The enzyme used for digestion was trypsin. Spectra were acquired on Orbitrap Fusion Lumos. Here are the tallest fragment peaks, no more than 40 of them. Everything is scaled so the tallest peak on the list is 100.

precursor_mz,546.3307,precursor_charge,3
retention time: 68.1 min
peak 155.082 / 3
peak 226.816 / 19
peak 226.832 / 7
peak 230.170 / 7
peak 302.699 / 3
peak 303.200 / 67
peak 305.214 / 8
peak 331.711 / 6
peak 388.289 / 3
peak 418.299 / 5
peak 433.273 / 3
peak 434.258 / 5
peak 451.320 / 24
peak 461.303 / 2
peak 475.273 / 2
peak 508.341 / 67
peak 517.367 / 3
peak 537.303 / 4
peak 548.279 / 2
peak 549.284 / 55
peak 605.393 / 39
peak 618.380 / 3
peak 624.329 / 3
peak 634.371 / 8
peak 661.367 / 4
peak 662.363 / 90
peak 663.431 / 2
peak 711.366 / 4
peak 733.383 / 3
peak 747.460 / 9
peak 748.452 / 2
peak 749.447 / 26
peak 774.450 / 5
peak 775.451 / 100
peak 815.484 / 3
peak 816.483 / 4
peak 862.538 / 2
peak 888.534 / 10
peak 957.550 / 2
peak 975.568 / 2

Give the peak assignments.
internal GP 155.082; y3²⁺ 303.200; whole tag 305.214; y4²⁺ 331.711; b1 434.258; y1 451.320; y2 508.341; b2 549.284; y3 605.393; a3 634.371; b3 662.363; a4 747.460; y5 749.447; b4 775.451; y6 862.538; b5 888.534; b6-H2O 957.550; b6 975.568

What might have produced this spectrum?
[+304.2071]-EDLLISGPGK[+304.2071]
Conf.: 99%
Next best: -

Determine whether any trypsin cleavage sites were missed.
No site was missed.

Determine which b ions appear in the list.
b1, b2, b3, b4, b5 and b6.